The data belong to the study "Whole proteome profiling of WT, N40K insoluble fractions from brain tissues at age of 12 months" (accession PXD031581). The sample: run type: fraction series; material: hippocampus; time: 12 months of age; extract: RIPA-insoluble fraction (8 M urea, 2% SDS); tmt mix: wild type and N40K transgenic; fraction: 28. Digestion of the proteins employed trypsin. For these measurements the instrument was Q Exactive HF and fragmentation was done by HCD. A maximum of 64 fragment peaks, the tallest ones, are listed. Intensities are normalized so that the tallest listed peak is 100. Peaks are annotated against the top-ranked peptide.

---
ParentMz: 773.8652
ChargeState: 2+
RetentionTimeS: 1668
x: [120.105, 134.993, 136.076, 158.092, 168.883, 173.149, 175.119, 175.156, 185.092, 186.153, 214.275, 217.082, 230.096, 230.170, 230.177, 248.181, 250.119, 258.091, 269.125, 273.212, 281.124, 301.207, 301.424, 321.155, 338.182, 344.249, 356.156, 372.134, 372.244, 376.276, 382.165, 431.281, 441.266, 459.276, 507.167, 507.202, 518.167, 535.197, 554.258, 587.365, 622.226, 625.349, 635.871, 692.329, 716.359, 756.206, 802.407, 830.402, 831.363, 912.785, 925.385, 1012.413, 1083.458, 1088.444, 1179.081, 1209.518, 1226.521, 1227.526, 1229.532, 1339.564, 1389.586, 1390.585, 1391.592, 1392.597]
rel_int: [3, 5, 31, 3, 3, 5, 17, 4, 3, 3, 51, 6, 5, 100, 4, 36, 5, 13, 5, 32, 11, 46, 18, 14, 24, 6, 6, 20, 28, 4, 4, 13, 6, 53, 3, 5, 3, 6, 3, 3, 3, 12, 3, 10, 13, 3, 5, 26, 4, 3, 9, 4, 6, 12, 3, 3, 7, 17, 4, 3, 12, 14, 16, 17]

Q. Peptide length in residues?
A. A total of 11 residues.

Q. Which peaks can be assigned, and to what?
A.
- 338.182: y2 +RY
- 554.258: y4 +SE
- 831.363: y6 +NY
- 1088.444: y8 +PC[+57.0215]
- 301.207: b1 +[+229.1629]-A
- 372.244: b2 +A
- 459.276: b3 +S
- 716.359: b5 +PC[+57.0215]
- 830.402: b6 +N
- 321.155: y2-NH3
- 441.266: b3-H2O
- 273.212: a1
- 344.249: a2
- 431.281: a3
- 802.407: a6
- 372.134: PC[+57.0215]N internal
- 535.197: PC[+57.0215]NY internal
- 622.226: PC[+57.0215]NYS internal
- 136.076: imm(Y)
- 230.170: tag ion

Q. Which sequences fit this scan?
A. [+229.1629]-AASPC[+57.0215]NYSERY (99%)

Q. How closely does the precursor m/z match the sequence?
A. Referenced to the computed m/z of 773.8615, the error is +4.8 ppm.

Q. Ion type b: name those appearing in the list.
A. b1, b2, b3, b5 and b6.

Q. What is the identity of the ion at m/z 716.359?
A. The peak at m/z 716.359 belongs to b5, i.e. the first 5 residues (AASPC), charge 1+.

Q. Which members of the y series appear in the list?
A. y2, y4, y6 and y8.